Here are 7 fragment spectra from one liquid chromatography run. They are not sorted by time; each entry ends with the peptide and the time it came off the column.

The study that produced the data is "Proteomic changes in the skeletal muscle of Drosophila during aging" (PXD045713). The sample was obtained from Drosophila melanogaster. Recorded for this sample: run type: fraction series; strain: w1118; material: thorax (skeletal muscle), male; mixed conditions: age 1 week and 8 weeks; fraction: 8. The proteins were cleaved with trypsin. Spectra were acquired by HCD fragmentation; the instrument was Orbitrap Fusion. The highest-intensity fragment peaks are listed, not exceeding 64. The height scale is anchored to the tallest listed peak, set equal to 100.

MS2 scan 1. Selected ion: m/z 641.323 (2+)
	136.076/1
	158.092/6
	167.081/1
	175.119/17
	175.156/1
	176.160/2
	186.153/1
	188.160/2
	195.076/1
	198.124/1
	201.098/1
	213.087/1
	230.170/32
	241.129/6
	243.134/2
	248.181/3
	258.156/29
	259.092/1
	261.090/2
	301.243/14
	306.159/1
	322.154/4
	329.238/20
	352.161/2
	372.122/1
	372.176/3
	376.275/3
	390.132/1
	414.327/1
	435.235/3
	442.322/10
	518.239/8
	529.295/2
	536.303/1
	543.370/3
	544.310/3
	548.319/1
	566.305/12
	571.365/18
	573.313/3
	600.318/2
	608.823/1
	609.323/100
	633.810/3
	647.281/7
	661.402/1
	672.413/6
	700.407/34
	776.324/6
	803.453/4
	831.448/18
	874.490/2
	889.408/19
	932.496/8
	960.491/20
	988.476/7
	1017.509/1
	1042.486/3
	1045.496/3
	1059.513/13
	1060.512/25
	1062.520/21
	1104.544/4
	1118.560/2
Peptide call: (tmt)-VLEEMEM(ox)R
Probability: 95%
Peak labels:
158.092 y1-NH3+
175.119 y1+
230.170 tag ion
258.156 y2-CH4SO+
301.243 a1+
322.154 y2+
329.238 b1+
372.122 internal-EEM-H2O
372.176 internal-LEE
390.132 internal-EEM
414.327 a2+
442.322 b2+
518.239 y4-CH4SO+
543.370 a3+
571.365 b3+
609.323 p-CH4SO++
647.281 y5-CH4SO+
672.413 a4+
700.407 b4+
776.324 y6-CH4SO+
803.453 a5+
831.448 b5+
889.408 y7-CH4SO+
932.496 a6+
960.491 b6+
Elution time: 53.1 minutes

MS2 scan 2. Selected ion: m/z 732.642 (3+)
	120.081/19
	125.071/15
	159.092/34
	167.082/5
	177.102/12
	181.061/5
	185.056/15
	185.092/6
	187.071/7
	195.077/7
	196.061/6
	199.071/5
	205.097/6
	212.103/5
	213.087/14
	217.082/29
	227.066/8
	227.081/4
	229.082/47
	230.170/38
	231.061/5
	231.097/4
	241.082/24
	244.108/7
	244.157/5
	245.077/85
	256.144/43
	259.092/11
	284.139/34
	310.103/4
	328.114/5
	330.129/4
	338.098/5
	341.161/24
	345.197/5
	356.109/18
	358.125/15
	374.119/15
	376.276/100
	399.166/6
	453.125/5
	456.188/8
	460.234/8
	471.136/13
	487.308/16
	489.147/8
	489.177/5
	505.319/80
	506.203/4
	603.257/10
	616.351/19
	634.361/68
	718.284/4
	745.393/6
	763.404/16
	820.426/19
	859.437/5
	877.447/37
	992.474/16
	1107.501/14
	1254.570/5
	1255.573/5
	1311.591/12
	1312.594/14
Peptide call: (ac)-ADEEDPWGFDDGGEEEK(tmt)
Probability: 99%
Peak labels:
120.081 imm(F)
159.092 imm(W)
177.102 internal-GF-CO
185.092 internal-DP-CO
187.071 internal-GE
205.097 internal-GF
213.087 internal-DP
217.082 internal-DE-CO
227.066 internal-DE-H2O
229.082 b2+
230.170 tag ion
231.061 internal-DD
231.097 internal-EE-CO
241.082 internal-EE-H2O
244.108 internal-WG
244.157 y2-H2O++
245.077 internal-DE
256.144 internal-PW-CO
259.092 internal-EE
284.139 internal-PW
330.129 a3+
341.161 internal-PWG
356.109 internal-DEE-H2O
358.125 b3+
374.119 internal-DEE
376.276 y1+
399.166 internal-DPW
456.188 internal-DPWG
487.308 y2-H2O+
489.147 internal-DEED
505.319 y2+
506.203 internal-WGFD
603.257 internal-PWGFD
616.351 y3-H2O+
634.361 y3+
718.284 internal-PWGFDD
745.393 y4-H2O+
763.404 y4+
820.426 y5+
859.437 y6-H2O+
877.447 y6+
992.474 y7+
1107.501 y8+
1254.570 y9+
1255.573 y9+ isotope
1311.591 y10+
1312.594 y10+ isotope
Elution time: 72.0 minutes

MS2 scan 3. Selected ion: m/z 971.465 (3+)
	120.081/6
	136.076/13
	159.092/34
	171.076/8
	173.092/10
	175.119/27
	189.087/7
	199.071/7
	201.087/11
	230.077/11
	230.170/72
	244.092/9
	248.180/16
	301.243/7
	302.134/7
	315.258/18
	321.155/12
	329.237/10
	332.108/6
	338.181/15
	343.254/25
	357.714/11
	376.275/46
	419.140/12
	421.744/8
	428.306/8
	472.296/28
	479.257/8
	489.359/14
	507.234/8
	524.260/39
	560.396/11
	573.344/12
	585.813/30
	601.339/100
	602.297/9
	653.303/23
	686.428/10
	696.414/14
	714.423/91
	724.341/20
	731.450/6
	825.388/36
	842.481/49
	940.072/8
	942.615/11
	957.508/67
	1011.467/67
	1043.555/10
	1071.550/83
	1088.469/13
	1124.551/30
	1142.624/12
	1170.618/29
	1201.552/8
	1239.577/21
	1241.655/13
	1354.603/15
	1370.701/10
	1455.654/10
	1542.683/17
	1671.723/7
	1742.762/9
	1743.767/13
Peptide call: (tmt)-IEELQDNVAESTDDIWTAEWYR
Probability: 99%
Peak labels:
136.076 imm(Y)
159.092 imm(W)
171.076 internal-ST-H2O
173.092 internal-TA
175.119 y1+
189.087 internal-ST
201.087 internal-AE
230.077 internal-DN
230.170 tag ion
244.092 internal-QD
302.134 internal-TAE
315.258 a1+
321.155 y2-NH3+
332.108 internal-TDD
338.181 y2+
343.254 b1+
419.140 internal-STDD
472.296 b2+
507.234 y3-NH3+
524.260 y3+
573.344 a3+
601.339 b3+
653.303 y4+
686.428 a4+
696.414 b4-H2O+
714.423 b4+
724.341 y5+
825.388 y6+
842.481 b5+
957.508 b6+
1011.467 y7+
1043.555 a7+
1071.550 b7+
1124.551 y8+
1142.624 a8+
1170.618 b8+
1239.577 y9+
1241.655 b9+
1354.603 y10+
1370.701 b10+
1455.654 y11+
1542.683 y12+
1671.723 y13+
1742.762 y14+
1743.767 y14+ isotope
Elution time: 120.1 minutes

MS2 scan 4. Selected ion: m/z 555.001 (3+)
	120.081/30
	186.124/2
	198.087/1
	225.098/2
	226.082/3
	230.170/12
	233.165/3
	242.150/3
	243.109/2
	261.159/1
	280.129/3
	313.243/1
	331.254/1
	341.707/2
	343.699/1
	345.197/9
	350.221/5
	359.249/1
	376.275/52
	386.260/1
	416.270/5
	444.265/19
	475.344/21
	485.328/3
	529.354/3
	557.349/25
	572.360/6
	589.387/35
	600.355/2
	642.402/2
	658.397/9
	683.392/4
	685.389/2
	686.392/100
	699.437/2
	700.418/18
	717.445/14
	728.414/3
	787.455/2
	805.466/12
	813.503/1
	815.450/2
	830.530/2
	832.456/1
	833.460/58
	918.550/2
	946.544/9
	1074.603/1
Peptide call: (tmt)-DVLEFLQNVK(tmt)
Probability: 99%
Peak labels:
120.081 imm(F)
230.170 tag ion
233.165 internal-FL-CO
242.150 internal-LQ
243.109 internal-QN
261.159 internal-FL
345.197 b1+
359.249 y1-NH3+
376.275 y1+
416.270 a2+
444.265 b2+
475.344 y2+
529.354 a3+
557.349 b3+
572.360 y3-NH3+
589.387 y3+
658.397 a4+
686.392 b4+
699.437 y4-H2O+
700.418 y4-NH3+
717.445 y4+
805.466 a5+
813.503 y5-NH3+
815.450 b5-H2O+
830.530 y5+
833.460 b5+
918.550 a6+
946.544 b6+
1074.603 b7+
Elution time: 126.6 minutes

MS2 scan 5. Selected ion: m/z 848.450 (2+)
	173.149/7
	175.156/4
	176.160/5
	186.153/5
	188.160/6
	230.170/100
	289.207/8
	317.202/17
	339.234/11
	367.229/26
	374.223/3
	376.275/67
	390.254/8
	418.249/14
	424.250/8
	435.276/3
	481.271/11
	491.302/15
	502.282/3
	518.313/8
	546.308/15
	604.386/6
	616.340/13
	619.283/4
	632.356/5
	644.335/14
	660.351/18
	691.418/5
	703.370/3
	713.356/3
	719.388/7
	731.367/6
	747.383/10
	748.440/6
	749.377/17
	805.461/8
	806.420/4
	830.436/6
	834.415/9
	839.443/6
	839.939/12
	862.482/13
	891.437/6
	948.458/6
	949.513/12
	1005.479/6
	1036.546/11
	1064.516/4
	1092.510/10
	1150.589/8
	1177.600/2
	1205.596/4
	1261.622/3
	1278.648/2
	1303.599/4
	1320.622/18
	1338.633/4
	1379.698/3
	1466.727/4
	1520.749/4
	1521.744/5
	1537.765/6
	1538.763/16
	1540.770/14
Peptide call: (tmt)-STQNSSGGGSIDK(tmt)
Probability: 99%
Peak labels:
230.170 tag ion
289.207 a1+
317.202 b1+
376.275 y1+
390.254 a2+
418.249 b2+
491.302 y2+
518.313 a3+
546.308 b3+
604.386 y3+
632.356 a4+
660.351 b4+
691.418 y4+
719.388 a5+
747.383 b5+
748.440 y5+
805.461 y6+
806.420 a6+
834.415 b6+
839.443 p-H2O++
839.939 p-NH3++
862.482 y7+
891.437 b7+
948.458 b8+
949.513 y8+
1005.479 b9+
1036.546 y9+
1064.516 a10+
1092.510 b10+
1150.589 y10+
1177.600 a11+
1205.596 b11+
1261.622 y11-NH3+
1278.648 y11+
1303.599 b12-NH3+
1320.622 b12+
1379.698 y12+
Elution time: 29.3 minutes

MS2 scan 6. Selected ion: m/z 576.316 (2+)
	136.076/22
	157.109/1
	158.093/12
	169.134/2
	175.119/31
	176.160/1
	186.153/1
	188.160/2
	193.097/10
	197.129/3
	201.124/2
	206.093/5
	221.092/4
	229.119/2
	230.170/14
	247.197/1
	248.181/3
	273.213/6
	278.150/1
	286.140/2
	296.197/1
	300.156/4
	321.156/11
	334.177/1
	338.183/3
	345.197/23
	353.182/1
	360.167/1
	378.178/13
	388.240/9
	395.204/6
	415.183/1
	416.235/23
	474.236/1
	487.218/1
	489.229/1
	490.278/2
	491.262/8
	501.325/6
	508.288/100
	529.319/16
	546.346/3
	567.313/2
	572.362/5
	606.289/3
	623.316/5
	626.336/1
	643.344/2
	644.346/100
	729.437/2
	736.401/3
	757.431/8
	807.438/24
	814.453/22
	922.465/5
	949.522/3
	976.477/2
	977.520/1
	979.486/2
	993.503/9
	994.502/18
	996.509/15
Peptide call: (tmt)-DAIDIGYR
Probability: 99%
Peak labels:
136.076 imm(Y)
157.109 y1-H2O+
158.093 y1-NH3+
175.119 y1+
193.097 internal-GY-CO
201.124 internal-ID-CO
221.092 internal-GY
229.119 internal-ID
230.170 tag ion
286.140 internal-DIG
300.156 internal-AID
321.156 y2-NH3+
334.177 internal-IGY
338.183 y2+
345.197 b1+
378.178 y3-NH3+
388.240 a2+
395.204 y3+
416.235 b2+
490.278 y4-H2O+
491.262 y4-NH3+
501.325 a3+
508.288 y4+
529.319 b3+
567.313 p-H2O++
606.289 y5-NH3+
623.316 y5+
626.336 b4-H2O+
644.346 b4+
729.437 a5+
736.401 y6+
757.431 b5+
807.438 y7+
814.453 b6+
949.522 a7+
977.520 b7+
Elution time: 47.0 minutes

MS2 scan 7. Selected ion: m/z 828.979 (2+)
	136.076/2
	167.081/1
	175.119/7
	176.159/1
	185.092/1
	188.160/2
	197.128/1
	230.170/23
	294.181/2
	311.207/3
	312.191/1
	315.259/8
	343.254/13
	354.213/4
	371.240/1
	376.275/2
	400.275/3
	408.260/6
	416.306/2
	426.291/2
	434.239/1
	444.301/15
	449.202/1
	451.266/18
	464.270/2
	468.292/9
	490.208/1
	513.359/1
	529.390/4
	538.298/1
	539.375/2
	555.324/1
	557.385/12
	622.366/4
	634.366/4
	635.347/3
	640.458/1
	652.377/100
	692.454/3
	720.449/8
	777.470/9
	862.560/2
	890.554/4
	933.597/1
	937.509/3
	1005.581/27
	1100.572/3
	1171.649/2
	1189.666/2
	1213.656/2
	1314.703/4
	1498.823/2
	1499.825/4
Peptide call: (tmt)-LTLYGLDPSPPVR
Probability: 99%
Peak labels:
136.076 imm(Y)
167.081 internal-PS-H2O
175.119 y1+
185.092 internal-PS
197.128 internal-PV
230.170 tag ion
294.181 internal-PPV
315.259 a1+
343.254 b1+
354.213 y3-NH3+
371.240 y3+
416.306 a2+
426.291 b2-H2O+
444.301 b2+
449.202 internal-YGLD
451.266 y4-NH3+
468.292 y4+
529.390 a3+
538.298 y5-NH3+
539.375 b3-H2O+
555.324 y5+
557.385 b3+
634.366 y6-H2O+
635.347 y6-NH3+
652.377 y6+
692.454 a4+
720.449 b4+
777.470 b5+
862.560 a6+
890.554 b6+
937.509 y9+
1005.581 b7+
1100.572 y10+
1171.649 b9-H2O+
1189.666 b9+
1213.656 y11+
1314.703 y12+
Elution time: 97.8 minutes